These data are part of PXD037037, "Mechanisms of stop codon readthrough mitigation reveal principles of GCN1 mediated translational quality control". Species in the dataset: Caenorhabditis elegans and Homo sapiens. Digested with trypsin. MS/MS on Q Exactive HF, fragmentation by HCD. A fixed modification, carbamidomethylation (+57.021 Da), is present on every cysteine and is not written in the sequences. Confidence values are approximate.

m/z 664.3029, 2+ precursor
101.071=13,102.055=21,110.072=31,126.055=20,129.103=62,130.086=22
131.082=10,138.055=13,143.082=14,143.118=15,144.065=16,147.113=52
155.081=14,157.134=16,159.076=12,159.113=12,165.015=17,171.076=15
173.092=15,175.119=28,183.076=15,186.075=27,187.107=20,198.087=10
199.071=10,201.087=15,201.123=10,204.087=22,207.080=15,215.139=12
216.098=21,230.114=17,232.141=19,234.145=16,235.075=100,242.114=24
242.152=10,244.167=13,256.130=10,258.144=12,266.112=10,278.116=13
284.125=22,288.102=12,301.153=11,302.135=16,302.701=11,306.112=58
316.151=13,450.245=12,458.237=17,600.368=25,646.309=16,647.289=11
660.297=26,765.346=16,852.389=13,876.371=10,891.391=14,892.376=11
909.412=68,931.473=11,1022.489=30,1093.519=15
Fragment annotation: 147.113 y1 +K, 234.145 y2 +S, 458.237 y4 +HS, 765.346 y7 +GSY, 852.389 y8 +S, 909.412 y9 +G, 1022.489 y10 +I, 1093.519 y11 +A, 235.075 b2 +M(ox)S, 306.112 b3 +A, 129.103 y1-H2O, 130.086 y1-NH3, 891.391 y9-H2O, 892.376 y9-NH3, 171.076 b2-CH4SO, 242.114 b3-CH4SO, 288.102 b3-H2O, 207.080 a2, 278.116 a3, 242.152 int. AIG, 258.144 int. IGS, 110.072 imm H
Candidates:
* M(ox)SAIGSGSYHSSK, probability 99%
PTMs: oxidation on M1 | Molecular formula: C54H86N16O21S | Calculated monoisotopic mass: 1326.5874 Da | Precursor error: +2.9 ppm | Matched intensity: 49% | Bonds covered: 8 of 12 | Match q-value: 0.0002 | Protein: Peptidase A1 domain-containing protein (asp-2, Q86NE0) | Protein positions: 295-307 | Species: Caenorhabditis elegans | Neutral mass: 1326.591 Da | Order not fixed by the main ion series: M1-S2, G7-Y9, H10-S11